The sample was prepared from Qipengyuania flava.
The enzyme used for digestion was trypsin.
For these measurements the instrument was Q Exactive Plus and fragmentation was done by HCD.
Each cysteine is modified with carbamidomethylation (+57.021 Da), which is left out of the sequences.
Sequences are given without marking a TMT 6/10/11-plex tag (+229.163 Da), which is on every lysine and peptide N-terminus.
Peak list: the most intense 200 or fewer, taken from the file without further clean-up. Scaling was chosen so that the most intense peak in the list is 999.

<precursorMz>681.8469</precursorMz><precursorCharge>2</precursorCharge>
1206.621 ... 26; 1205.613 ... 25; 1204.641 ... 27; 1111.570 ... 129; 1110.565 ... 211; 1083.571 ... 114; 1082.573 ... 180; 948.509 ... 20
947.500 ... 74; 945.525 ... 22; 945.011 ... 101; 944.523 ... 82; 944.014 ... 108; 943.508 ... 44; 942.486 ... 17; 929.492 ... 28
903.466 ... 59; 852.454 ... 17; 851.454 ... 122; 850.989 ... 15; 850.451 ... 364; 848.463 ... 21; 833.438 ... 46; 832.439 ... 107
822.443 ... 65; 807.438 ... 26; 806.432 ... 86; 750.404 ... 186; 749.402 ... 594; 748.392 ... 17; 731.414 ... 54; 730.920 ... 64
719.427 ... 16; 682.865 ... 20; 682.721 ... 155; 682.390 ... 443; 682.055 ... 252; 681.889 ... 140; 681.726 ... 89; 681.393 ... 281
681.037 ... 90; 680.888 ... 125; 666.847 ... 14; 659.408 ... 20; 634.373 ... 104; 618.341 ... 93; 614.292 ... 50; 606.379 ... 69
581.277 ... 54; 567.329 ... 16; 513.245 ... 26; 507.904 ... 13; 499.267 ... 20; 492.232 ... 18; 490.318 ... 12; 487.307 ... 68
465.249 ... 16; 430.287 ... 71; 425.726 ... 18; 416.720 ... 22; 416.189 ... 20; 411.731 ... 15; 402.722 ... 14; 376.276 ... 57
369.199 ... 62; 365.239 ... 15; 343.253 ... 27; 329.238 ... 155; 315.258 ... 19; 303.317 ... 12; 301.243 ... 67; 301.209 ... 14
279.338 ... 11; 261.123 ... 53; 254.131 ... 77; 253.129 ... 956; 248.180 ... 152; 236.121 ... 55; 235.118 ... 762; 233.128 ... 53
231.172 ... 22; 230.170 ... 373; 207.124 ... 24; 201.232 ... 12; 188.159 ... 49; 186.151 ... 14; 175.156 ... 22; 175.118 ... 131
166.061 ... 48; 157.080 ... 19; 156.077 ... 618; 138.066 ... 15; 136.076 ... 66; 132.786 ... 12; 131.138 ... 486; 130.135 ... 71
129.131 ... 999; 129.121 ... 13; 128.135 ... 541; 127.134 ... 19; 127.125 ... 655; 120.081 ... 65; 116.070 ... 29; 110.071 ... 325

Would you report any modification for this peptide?
No, none.

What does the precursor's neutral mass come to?
Evaluating 2 × (m/z − 1.00728) gives 1361.679 Da.

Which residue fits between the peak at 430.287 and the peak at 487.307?
The spacing comes out at 57.020. That corresponds to glycine (G), residue mass 57.021.

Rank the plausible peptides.
VTGFDTPYPH
Confidence: confident, 99%

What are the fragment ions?
reporter ion 129.131
y(2) 253.129
y(2)-H2O 235.118
reporter ion 127.125
y(1) 156.077
b(5) 749.402
reporter ion 128.135
reporter ion 131.138
cleaved tag 230.170
b(6) 850.451
Imm-H 110.071
b(8) 1110.565
b(5) iso1 750.404
a(8) 1082.573
b(1) 329.238
b(8) iso1 1111.570
b(6) iso1 851.454
a(8) iso1 1083.571
b(6)-H2O 832.439
b(4) 634.373
y(2) iso1 254.131
b(7) 947.500
reporter ion 130.135
b(2) 430.287
a(4) 606.379
b(3) 487.307
a(1) 301.243
Imm-Y 136.076
Imm-F 120.081
y(2)-H2O iso1 236.121
PY internal 261.123
PY-CO internal 233.128
y(5) 614.292
b(6)-H2O iso1 833.438
b(7)-H2O 929.492
y(4) 513.245
cleaved tag iso1 231.172
b(7) iso1 948.509
y(3) 416.189
y(1) iso1 157.080
reporter ion 127.134
b(6) iso2 852.454
y(1)-H2O 138.066